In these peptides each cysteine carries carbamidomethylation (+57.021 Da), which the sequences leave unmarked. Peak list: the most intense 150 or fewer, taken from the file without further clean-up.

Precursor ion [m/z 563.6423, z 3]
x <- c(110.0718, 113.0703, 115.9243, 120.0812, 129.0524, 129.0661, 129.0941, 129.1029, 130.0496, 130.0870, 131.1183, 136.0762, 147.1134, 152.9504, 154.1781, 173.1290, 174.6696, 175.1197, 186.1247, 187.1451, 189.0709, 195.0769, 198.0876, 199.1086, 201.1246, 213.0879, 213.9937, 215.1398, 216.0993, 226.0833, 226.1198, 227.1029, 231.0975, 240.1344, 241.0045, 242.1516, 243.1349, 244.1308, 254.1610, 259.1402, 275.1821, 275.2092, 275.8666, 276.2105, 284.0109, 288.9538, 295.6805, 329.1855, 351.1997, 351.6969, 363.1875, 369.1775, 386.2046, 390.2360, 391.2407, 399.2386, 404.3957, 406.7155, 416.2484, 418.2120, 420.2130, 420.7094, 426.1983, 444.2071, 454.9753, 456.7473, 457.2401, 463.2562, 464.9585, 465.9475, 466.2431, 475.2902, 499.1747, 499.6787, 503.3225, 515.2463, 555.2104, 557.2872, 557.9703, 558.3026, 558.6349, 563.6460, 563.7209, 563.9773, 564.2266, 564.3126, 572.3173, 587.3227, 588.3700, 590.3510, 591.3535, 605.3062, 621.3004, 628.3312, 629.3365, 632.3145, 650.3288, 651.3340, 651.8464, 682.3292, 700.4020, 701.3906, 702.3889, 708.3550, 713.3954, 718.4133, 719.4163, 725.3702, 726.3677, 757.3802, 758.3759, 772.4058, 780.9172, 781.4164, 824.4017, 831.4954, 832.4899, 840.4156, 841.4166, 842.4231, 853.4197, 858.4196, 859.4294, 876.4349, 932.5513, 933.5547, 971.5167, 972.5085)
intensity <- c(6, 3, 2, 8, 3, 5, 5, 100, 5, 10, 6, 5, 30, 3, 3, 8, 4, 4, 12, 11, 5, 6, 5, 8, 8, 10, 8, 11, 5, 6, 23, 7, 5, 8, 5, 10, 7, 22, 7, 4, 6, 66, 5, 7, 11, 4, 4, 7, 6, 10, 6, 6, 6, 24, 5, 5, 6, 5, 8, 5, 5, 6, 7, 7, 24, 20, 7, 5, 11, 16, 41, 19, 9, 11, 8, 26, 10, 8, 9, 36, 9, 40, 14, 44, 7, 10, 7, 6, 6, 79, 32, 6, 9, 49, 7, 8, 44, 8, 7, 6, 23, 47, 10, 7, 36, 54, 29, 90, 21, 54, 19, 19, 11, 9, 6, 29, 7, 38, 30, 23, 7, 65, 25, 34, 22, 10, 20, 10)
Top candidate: KQEELETLQSIN(deam)KK
Confidence: near certain
Competing matches: -
Modifications: deamidation on N12
Elemental formula: C72H125N19O27
Calculated monoisotopic mass: 1687.8992 Da
Mass error: +3.5 ppm
Backbone bonds with an ion: 12 of 13
Taxon: Homo sapiens
Residues whose order the peaks leave open: Q2-E3
Marked peaks: y1 = 147.1134; y2 = 275.2092; y3 = 390.2360; y4 = 503.3225; y5 = 590.3510; y5++ = 295.6805; y6 = 718.4133; y7 = 831.4954; y7++ = 416.2484; y8 = 932.5513; y13++ = 780.9172; b3 = 386.2046; b4 = 515.2463; b5 = 628.3312; b6 = 757.3802; b7 = 858.4196; b8 = 971.5167; y1-H2O = 129.1029; y1-NH3 = 130.0870; y6-H2O = 700.4020; y6-NH3 = 701.3906; y6-NH3++ = 351.1997; y12-NH3++ = 708.3550; y13-NH3++ = 772.4058; b2-NH3 = 240.1344; b2-H2O++ = 120.0812; b3-NH3 = 369.1775; b7-H2O = 840.4156; b7-H2O++ = 420.7094; precursor-NH3+++ = 557.9703; precursor+++ = 563.6460; int(SI-CO) = 173.1290; int(TL-CO) = 187.1451; int(QS-H2O) = 198.0876; int(SI) = 201.1246; int(ET-H2O) = 213.0879; int(TL) = 215.1398; int(QS) = 216.0993; int(ET) = 231.0975; int(LQ) = 242.1516; int(EL) = 243.1349; int(N(deam)K) = 244.1308; int(LQS) = 329.1855; int(QSIN(deam)) = 444.2071; y2 isotope = 276.2105; y3 isotope = 391.2407; precursor+++ isotope = 563.9773; precursor+++ 2nd isotope = 564.3126; y5 isotope = 591.3535; b5 isotope = 629.3365; y6-NH3 isotope = 702.3889; y6 isotope = 719.4163; y13++ isotope = 781.4164; b7-H2O isotope = 841.4166; b7-H2O 2nd isotope = 842.4231; b7 isotope = 859.4294; y8 isotope = 933.5547

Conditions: The sample derives from Homo sapiens. The proteins underwent trypsin digestion. Fragmented using HCD.